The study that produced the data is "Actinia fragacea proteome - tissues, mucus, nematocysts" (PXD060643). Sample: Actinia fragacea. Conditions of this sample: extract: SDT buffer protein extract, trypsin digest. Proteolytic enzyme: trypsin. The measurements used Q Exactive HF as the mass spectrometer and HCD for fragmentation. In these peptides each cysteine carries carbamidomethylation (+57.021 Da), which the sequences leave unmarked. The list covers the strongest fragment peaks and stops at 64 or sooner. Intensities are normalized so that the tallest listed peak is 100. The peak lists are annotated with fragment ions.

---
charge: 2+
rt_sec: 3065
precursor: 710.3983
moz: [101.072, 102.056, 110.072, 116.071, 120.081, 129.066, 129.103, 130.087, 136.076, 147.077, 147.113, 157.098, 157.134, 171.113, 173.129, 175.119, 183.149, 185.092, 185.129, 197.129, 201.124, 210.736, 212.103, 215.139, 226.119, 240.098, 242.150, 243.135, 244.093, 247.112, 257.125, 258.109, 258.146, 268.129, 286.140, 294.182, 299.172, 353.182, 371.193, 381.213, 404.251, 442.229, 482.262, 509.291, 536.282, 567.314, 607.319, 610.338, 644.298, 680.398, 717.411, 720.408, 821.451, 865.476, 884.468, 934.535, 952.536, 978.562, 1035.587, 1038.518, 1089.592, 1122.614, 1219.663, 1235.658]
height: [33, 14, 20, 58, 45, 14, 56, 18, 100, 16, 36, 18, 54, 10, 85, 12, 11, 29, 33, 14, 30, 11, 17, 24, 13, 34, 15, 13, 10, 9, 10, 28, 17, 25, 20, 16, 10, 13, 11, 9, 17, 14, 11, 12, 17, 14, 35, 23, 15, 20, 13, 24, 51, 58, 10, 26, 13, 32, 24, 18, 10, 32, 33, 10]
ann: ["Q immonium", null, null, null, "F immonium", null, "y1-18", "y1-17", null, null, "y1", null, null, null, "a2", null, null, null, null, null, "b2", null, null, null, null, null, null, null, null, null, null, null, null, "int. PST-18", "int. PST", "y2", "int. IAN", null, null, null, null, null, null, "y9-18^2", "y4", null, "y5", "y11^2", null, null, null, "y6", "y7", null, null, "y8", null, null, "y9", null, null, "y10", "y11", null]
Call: TVPSTLTIANQFK (99%)
Modifications: none | Molecular formula: C64H106N16O20 | Calculated monoisotopic mass: 1418.7769 Da | Error: +3.6 ppm | Bond coverage: 10 of 12 | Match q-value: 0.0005 | From protein: Phenylalanine--tRNA ligase beta subunit (LOC116300149, A0A6P8IBR1)